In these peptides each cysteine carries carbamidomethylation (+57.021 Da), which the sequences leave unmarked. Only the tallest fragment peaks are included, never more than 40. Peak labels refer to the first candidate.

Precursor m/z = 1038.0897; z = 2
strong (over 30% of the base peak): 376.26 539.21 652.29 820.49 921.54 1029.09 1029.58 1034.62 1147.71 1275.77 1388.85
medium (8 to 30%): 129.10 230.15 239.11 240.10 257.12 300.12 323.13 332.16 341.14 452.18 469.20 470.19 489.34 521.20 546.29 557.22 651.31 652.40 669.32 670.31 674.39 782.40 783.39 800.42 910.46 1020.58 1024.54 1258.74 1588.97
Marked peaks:
- y_3, 376.26
- y_4, 489.34
- y_5, 652.40
- y_7, 820.49
- y_8, 921.54
- y_9, 1034.62
- y_10, 1147.71
- y_11, 1275.77
- y_12, 1388.85
- y_14, 1588.97
- b_2, 257.12
- b_7, 800.42
- y_1-H2O, 129.10
- y_11-NH3, 1258.74
- b_2-H2O, 239.11
- b_2-NH3, 240.10
- b_3-NH3, 341.14
- b_4-H2O, 469.20
- b_4-NH3, 470.19
- b_5-NH3, 557.22
- b_6-H2O, 669.32
- b_6-NH3, 670.31
- b_7-H2O, 782.40
- b_7-NH3, 783.39
- b_8-H2O, 910.46
- b_9-NH3, 1024.54
- prec-H2O++, 1029.09
- prec-NH3++, 1029.58
- int TK, 230.15
- int PAY, 332.16
- int PAYIT, 546.29
- int PAYITK, 674.39
Putative IDs:
1. QQTESLLQLLTPAYITKK	99%
Theoretical neutral mass: 2074.1674 Da
Mass error: -1.2 ppm
Intensity explained: 84%
Protein match: Sentrin-specific protease 8 (SENP8, Q96LD8)
Species: Homo sapiens
Stretches of unproven order: T3-E4, S5-L6, P12-A13, T16-K18

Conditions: The sample is from Homo sapiens. The peptides come from proteins digested with trypsin. The experiment used HCD for fragmentation.